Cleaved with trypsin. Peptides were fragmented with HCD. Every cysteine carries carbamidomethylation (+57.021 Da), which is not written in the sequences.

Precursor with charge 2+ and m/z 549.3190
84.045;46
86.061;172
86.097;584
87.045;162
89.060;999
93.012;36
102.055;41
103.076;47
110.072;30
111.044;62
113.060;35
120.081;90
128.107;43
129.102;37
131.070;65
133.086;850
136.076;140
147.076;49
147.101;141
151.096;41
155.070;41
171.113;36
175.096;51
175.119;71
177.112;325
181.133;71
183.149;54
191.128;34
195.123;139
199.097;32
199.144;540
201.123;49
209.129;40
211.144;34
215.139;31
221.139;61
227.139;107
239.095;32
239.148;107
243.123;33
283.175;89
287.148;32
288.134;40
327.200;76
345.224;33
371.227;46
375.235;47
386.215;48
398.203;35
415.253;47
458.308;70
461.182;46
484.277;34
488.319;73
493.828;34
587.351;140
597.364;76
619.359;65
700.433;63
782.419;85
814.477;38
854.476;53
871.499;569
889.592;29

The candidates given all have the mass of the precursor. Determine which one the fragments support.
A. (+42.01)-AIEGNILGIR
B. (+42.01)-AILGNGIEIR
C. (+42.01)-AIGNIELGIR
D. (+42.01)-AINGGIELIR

(+42.01)-AIGNIELGIR, choice C.

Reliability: 99%
Interpreted peaks: 175.12 y1, 345.22 y3, 458.31 y4, 587.35 y5, 700.43 y6, 814.48 y7, 871.50 y8, 227.14 b2, 398.20 b4, 854.48 y8-17, 484.28 y9-17^2, 209.13 b2-18, 86.06 a1, 199.14 a2, 84.05 immonium E-18, 86.10 immonium L/I, 102.06 immonium E